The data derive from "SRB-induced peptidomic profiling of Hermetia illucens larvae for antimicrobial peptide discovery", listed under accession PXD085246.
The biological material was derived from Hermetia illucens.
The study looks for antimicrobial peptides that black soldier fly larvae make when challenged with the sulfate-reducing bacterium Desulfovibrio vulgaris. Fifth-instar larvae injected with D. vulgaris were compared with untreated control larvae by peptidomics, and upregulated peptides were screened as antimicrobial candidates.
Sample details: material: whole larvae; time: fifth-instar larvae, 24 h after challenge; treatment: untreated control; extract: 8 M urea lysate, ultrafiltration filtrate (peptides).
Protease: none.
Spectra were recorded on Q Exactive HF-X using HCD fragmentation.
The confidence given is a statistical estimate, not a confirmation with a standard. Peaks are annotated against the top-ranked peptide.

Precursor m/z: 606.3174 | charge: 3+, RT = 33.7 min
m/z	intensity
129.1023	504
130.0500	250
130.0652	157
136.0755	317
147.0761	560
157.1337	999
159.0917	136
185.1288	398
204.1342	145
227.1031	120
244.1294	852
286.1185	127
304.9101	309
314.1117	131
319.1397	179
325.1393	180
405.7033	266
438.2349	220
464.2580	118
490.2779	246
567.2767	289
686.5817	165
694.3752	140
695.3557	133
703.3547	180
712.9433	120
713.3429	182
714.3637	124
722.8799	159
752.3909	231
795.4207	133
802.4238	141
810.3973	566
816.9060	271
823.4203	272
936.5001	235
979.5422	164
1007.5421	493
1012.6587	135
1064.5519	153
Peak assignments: 147.0761 y1, 244.1294 y2, 713.3429 y6, 810.3973 y7, 405.7033 y7²⁺, 752.3909 y12²⁺, 816.9060 y13²⁺, 185.1288 b2, 1007.5421 b8, 722.8799 b12²⁺, 130.0500 y1-NH3, 227.1031 y2-NH3, 714.3637 b12-NH3²⁺, 157.1337 a2, 979.5422 a8, 438.2349 PPKD internal, 567.2767 PPKDE internal, 159.0917 immonium W
Leading candidate: ALEWIRTHPPKDEPQ
Confidence: 99%
Other candidates: n/a
Elemental formula: C82H125N23O24
Theoretical neutral mass: 1815.9268 Da
Precursor mass error: +2.0 ppm
Protein match: Uncharacterized protein (HERILL_LOCUS5470, A0A7R8UKM0)
Residues: 104-118
Taxon: Hermetia illucens
Precursor neutral mass: 1815.930 Da